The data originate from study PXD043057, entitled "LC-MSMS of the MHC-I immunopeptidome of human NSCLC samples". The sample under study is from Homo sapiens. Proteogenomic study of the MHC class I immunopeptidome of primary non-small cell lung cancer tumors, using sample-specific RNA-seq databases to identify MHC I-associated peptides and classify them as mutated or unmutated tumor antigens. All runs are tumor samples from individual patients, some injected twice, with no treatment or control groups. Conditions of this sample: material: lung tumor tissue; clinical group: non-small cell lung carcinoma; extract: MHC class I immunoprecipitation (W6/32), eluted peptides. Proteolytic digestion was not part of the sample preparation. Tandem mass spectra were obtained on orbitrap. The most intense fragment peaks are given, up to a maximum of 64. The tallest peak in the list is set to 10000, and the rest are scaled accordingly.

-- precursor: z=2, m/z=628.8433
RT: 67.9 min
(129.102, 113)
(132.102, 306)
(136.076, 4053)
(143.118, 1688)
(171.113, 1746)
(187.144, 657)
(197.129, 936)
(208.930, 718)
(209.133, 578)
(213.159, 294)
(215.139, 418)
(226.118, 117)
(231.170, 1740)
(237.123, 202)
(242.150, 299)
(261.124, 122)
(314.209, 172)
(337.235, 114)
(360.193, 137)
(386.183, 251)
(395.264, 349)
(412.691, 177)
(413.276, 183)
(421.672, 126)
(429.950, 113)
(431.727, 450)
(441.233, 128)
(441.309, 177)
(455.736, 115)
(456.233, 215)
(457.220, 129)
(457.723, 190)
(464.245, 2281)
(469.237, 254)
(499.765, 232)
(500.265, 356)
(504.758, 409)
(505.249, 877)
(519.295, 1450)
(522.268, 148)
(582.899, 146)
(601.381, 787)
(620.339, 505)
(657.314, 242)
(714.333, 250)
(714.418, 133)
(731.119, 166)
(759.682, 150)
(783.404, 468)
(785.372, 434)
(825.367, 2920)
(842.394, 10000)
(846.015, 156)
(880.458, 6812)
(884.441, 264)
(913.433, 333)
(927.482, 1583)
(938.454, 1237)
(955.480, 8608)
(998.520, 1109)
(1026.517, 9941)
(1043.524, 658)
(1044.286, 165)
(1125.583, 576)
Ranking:
#1 APRMSNQGIAVL (firm, 99%)
Modified residues: none; Chemical formula: C53H93N17O16S; Precursor error: +1.1 ppm; Share of listed intensity explained: 63%; Bond coverage: 7 of 11; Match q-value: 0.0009; From protein: Kelch-like protein 22 (KLHL22, Q53GT1); Location: 336-347; Organism: Homo sapiens; Neutral mass: 1255.672 Da
Peak labels:
132.10,y1
143.12,internal GI-CO
171.11,internal GI
213.16,y2-H2O
231.17,y2
242.15,internal GIA
412.69,b8-H2O++
469.24,b9-H2O++
504.76,b10-H2O++
505.25,b10-NH3++
657.31,b6
714.33,internal PRMSNQ
714.42,y7
785.37,b7
825.37,b8-NH3
842.39,b8
927.48,a9
938.45,b9-NH3
955.48,b9
998.52,a10
1026.52,b10
1125.58,b11